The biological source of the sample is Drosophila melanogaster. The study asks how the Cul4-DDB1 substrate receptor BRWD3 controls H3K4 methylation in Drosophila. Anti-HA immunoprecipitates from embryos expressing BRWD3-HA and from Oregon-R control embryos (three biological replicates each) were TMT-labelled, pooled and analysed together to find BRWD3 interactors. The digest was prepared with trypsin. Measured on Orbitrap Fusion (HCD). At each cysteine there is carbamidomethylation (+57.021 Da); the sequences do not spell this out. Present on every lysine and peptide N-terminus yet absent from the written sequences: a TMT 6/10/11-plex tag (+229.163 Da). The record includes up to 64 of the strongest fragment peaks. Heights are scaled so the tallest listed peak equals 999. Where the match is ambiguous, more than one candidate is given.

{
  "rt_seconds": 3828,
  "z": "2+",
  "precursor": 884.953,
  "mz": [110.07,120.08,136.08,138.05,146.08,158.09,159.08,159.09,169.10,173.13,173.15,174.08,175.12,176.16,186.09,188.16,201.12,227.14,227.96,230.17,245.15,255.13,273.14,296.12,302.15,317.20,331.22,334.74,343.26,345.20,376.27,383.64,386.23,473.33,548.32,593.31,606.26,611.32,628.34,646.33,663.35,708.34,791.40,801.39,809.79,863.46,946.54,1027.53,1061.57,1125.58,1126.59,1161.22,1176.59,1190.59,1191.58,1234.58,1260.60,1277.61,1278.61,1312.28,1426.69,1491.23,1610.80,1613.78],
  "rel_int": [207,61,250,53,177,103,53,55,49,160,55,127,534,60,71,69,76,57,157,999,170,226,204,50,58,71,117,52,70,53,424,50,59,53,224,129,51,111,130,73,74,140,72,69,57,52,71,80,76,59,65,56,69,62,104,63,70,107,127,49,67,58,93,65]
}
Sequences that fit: {"TFDN[Deamidated]DGLIDGDK": "very strong"}
Mods: deamidation on N4 | Molecular formula: C71[13C]8H123N15[15N]2O28 | Matched intensity: 34% | Bond coverage: 8 of 11 | Neutral mass: 1767.891 Da | Order not fixed by the main ion series: F2-D3, G6-I8
Ions assigned: imm. F at 120.08; cleaved tag at 230.17; b(1) at 331.22; y(1) at 376.27; y(3) at 548.32; b(3) at 593.31; y(4) at 663.35; b(4) at 708.34; y(7) at 946.54; y(8) at 1061.57; y(9) at 1176.59; b(10)-18 at 1260.60; b(10) at 1278.61